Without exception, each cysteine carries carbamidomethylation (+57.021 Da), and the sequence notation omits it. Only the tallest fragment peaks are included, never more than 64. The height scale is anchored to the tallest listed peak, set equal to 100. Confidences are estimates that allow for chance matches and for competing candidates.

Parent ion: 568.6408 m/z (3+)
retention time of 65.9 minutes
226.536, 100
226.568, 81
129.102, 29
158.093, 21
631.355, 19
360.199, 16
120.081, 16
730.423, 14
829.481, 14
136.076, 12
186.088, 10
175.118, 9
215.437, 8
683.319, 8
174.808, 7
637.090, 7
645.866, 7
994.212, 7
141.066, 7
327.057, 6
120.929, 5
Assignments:
120.081  imm. F
158.093  a(2)+
175.118  y(1)+
186.088  b(2)+
360.199  y(4)+
631.355  y(7)+
730.423  y(8)+
829.481  y(9)+
Possible identities:
1. NAFDLEGKVVGTIGAGR (prob. 90%)
Share of listed intensity explained: 30% | Backbone bonds with an ion: 6 of 16 | Neutral mass: 1702.901 Da | Stretches of unproven order: N1-A2, F3-K8, G11-I13, G14-G16

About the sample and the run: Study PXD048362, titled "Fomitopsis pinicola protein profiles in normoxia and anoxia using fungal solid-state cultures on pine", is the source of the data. The sample was sourced from Fomitopsis pinicola. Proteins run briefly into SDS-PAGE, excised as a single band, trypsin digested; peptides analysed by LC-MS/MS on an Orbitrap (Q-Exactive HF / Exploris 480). enzyme=trypsin. Mass spectrometer: Orbitrap Exploris 480.